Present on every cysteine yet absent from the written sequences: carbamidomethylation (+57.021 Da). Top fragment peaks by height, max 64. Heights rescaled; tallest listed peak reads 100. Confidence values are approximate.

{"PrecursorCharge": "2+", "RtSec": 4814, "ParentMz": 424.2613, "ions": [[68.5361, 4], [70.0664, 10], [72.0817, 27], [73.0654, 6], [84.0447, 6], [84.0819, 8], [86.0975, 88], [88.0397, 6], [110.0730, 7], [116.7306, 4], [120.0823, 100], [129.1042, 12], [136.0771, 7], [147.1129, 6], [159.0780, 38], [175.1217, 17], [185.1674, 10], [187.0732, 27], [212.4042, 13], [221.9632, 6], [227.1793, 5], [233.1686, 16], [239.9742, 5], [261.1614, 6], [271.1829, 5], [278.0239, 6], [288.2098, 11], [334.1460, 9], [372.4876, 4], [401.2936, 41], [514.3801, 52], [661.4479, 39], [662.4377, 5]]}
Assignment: DAFLLLR
Certainty: 95%
Modifications: none
Precursor mass error: +13.8 ppm
Bond coverage: 5 of 6
Taxon: Homo sapiens
Observed mass: 846.508 Da
Stretches of unproven order: D1-A2
Peak assignments:
* 86.0975 = imm. L/I
* 88.0397 = a1
* 120.0823 = imm. F
* 159.0780 = a2
* 175.1217 = y1
* 187.0732 = b2
* 227.1793 = internal LL
* 233.1686 = internal FL-CO
* 261.1614 = internal FL
* 271.1829 = y2-NH3
* 288.2098 = y2
* 334.1460 = b3
* 401.2936 = y3
* 514.3801 = y4
* 661.4479 = y5

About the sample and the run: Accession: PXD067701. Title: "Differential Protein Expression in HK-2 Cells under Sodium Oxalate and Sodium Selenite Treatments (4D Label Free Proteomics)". The sample material stems from Homo sapiens. Digestion protease: trypsin. Instrument: Q Exactive (fragmentation by HCD).